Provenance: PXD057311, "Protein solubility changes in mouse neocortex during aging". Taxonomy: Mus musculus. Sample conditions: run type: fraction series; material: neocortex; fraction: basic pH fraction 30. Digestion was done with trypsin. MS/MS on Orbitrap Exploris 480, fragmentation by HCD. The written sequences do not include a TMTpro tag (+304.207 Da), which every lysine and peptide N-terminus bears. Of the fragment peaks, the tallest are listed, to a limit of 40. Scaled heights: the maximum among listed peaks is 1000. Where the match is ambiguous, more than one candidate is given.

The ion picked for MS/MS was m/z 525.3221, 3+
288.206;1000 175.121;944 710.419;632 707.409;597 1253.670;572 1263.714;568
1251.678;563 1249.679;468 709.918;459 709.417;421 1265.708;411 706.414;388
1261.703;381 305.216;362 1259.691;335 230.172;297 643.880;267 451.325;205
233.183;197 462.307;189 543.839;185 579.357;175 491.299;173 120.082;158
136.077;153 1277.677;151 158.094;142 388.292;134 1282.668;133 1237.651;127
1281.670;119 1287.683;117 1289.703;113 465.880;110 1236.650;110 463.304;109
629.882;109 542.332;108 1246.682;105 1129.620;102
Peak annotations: y1 175.121 | y2 288.206 | y6^2 542.332 | b1 491.299 | b2^2 462.307 | b3^2 543.839 | b4^2 579.357 | b5^2 643.880 | y1-NH3 158.094 | a1 463.304 | immonium Y 136.077 | whole tag 305.216
Sequence: WKYAELR, very high
Modifications: only the fixed ones
Chemical formula: C62[13C]14H118N14[15N]4O17
Calculated mass: 1572.9273 Da
Precursor mass error: +10.9 ppm
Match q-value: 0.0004
Protein match: Unconventional myosin-VI (Myo6, Q64331)
Location: 1057-1063
Organism: Mus musculus
Neutral mass: 1572.944 Da
Order taken from the database: none